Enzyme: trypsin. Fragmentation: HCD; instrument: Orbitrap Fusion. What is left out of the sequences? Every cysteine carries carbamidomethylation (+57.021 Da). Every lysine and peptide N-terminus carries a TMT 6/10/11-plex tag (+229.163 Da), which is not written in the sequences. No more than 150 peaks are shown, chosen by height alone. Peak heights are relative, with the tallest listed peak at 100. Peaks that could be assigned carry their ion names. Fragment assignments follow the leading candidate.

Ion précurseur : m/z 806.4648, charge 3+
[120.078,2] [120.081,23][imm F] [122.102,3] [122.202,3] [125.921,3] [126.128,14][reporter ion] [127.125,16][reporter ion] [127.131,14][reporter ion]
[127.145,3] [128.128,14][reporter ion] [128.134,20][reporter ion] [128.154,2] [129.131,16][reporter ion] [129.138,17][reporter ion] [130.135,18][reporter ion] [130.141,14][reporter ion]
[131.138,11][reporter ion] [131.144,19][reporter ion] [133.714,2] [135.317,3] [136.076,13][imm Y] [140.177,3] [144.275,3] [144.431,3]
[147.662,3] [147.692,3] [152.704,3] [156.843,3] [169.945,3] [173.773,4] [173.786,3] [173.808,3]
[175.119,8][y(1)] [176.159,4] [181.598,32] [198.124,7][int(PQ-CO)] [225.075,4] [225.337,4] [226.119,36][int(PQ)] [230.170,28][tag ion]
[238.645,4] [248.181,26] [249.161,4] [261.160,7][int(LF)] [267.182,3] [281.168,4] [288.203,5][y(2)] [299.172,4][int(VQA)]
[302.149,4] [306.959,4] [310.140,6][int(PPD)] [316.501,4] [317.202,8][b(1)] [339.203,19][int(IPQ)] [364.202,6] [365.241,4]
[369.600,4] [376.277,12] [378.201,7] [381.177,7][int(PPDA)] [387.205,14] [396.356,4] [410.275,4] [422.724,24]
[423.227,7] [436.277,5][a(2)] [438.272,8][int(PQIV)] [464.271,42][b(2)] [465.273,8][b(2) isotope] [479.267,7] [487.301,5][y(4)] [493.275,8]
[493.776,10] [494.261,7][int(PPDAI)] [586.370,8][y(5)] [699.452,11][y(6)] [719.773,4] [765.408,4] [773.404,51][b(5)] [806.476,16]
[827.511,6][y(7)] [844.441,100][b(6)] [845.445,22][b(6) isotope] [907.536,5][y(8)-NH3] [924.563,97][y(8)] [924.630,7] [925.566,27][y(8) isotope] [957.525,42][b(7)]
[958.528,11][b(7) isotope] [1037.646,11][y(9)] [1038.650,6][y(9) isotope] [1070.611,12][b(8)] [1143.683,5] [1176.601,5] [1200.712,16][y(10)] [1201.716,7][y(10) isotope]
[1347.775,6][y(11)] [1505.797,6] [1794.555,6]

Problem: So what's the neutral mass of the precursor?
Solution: Taking the proton mass 1.00728 off the m/z and then multiplying by 3 gives 2416.373 Da.

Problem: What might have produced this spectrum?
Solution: SFPPDAILFYIPQIVQALR, 99%